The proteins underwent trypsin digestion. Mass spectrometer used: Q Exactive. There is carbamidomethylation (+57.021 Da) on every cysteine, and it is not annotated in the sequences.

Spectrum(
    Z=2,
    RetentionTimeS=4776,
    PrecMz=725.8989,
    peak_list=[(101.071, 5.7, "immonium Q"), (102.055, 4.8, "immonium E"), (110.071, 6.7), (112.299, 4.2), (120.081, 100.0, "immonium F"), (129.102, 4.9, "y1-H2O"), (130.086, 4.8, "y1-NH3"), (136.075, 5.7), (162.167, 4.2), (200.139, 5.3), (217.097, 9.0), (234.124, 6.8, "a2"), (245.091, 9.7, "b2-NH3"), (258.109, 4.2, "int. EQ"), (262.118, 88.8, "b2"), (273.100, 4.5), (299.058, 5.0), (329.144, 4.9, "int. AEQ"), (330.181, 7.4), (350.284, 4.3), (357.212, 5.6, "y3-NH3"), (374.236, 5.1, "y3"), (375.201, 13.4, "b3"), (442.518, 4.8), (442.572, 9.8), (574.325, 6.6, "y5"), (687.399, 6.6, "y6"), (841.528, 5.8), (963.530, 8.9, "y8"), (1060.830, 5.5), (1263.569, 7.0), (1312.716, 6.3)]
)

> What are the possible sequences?
FNLIFELAEQVK (confidence 0.99)

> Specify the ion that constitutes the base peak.
For m/z 120.081, the assignment is immonium F: the immonium ion of phenylalanine.